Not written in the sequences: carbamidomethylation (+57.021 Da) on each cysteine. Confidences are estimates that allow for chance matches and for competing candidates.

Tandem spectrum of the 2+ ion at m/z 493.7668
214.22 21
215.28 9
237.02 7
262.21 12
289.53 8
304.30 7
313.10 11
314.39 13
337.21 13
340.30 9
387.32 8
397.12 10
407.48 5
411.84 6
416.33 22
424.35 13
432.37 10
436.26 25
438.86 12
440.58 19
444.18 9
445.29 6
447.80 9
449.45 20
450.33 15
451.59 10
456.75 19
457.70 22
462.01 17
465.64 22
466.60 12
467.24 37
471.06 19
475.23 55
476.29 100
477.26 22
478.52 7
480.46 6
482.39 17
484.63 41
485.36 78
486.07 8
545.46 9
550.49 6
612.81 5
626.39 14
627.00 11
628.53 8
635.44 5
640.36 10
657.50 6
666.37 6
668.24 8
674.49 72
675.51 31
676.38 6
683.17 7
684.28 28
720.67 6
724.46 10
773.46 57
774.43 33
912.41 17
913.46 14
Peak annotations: 416.33 (y3), 545.46 (y4), 674.49 (y5), 773.46 (y6), 387.32 (y6^2), 214.22 (b2), 313.10 (b3), 684.28 (b6), 657.50 (y5-NH3), 424.35 (b4-H2O), 666.37 (b6-H2O), 484.63 (precursor-H2O^2), 675.51 (y5 iso1), 774.43 (y6 iso1)
Leading candidate: VNVEELQR 0.99
Mods: none | Molecular formula: C41H71N13O15 | Calculated monoisotopic mass: 985.5193 Da | Precursor mass error: -0.2 ppm | Intensity explained: 31% | Cleavages seen: 5 of 7 | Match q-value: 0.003 | Observed mass: 985.519 Da | Order not fixed by the main ion series: V1-N2, Q7-R8

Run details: Organism(s): Verticillium longisporum. Sample details: strain: Vl43; material: culture supernatant (exoproteome); medium: simulated xylem medium; time: 4 days in test medium after 4 days pre-culture. Digested with trypsin. MS instrument: LTQ Orbitrap Velos | fragmentation: CID. The fragment scans are low resolution (about ±0.5 m/z).